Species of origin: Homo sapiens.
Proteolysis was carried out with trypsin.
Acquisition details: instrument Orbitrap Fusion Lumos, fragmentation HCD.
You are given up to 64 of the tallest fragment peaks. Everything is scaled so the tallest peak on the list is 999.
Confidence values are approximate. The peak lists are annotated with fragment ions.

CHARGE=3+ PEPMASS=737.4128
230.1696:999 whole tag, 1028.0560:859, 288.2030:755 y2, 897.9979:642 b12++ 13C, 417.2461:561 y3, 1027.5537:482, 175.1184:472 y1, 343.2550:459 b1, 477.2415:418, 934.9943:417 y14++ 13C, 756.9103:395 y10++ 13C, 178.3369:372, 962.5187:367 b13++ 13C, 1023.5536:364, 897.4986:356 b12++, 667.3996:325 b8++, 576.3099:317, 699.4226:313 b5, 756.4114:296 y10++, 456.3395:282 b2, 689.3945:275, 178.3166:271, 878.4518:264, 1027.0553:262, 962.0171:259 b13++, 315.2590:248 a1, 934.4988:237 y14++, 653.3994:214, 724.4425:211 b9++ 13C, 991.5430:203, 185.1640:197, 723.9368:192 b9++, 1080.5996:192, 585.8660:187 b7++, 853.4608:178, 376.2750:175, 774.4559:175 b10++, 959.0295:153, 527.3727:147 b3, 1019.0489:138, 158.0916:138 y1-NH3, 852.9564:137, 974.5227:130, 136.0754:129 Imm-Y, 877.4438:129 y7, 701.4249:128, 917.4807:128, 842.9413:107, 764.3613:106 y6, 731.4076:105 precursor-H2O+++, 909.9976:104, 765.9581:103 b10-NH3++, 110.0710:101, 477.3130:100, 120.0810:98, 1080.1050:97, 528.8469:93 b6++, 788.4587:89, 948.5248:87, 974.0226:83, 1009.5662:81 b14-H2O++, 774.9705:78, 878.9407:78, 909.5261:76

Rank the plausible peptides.
(tmt)-ILAGDK(tmt)NYITMDELR
Conf.: high, 99%
Lower-ranked matches: none

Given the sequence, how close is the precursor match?
Referenced to the computed m/z of 737.4134, the error is -0.8 ppm.

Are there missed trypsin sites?
1 (after K6).

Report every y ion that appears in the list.
y1, y2, y3, y6, y7, y10 and y14.